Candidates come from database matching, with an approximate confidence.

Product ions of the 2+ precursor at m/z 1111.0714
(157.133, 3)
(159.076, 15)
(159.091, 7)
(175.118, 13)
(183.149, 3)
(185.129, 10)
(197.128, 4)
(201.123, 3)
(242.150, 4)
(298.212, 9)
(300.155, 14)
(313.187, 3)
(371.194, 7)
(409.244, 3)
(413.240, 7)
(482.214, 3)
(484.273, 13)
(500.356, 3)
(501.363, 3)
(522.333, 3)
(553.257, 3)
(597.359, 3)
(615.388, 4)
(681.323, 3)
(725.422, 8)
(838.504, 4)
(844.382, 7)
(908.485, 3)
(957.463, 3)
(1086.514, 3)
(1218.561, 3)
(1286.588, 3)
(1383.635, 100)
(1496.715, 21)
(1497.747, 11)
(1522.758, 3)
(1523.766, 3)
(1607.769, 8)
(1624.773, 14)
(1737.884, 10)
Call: ALLE(cam)LQLPAEELYQAFC(cam)R
Posterior probability: 80%
Also possible: (cam)-ALLELQLPAEELYQAFC(cam)R (confidence 5%)
Protein match: Tr-type G domain-containing protein (PTTT1_LOCUS10886, A0A8J9X1A3) | Species: Phaeodactylum tricornutum | Precursor neutral mass: 2220.128 Da
Explained peaks, assuming the first:
- 175.118: y1
- 482.214: y3
- 553.257: y4
- 681.323: y5
- 844.382: y6
- 957.463: y7
- 1086.514: y8
- 1286.588: y10
- 1383.635: y11
- 1496.715: y12
- 1624.773: y13
- 1737.884: y14
- 185.129: b2
- 298.212: b3
- 484.273: b4
- 597.359: b5
- 725.422: b6
- 838.504: b7
- 1607.769: y13-NH3
- 157.133: a2
- 242.150: int. LQ
- 300.155: int. LE(cam)
- 413.240: int. LLE(cam)

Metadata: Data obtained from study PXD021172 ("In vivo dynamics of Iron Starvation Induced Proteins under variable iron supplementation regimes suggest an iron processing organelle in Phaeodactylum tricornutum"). The material is from Phaeodactylum tricornutum. Proteins were proteolysed with trypsin. The data come from Q Exactive Plus.